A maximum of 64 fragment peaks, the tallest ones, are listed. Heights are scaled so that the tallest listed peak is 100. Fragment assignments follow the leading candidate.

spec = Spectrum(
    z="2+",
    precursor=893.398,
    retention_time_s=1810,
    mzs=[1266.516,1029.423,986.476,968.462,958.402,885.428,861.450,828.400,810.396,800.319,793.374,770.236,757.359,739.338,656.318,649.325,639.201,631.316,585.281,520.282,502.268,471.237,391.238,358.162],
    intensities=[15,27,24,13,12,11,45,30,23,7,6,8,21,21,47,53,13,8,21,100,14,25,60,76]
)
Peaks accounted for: 391.238 -> y3; 520.282 -> y4; 649.325 -> y5; 800.319 -> y6; 958.402 -> y8; 1029.423 -> y9; 471.237 -> b4; 585.281 -> b5; 656.318 -> b6; 757.359 -> b7; 828.400 -> b8; 885.428 -> b9; 986.476 -> b10; 1266.516 -> b12; 502.268 -> y4-H2O; 631.316 -> y5-H2O; 810.396 -> b8-H2O; 968.462 -> b10-H2O
Putative peptide: GHYLNATAGTC[Trioxidation]EEMIK 45% / GHYLNATAGTC[Trioxidation]EEMLK 45%
Mass alone cannot separate the I and L versions.

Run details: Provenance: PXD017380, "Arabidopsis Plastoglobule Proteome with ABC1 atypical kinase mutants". The sample originates from Arabidopsis thaliana. Enzyme: trypsin. These spectra were measured on Q Exactive.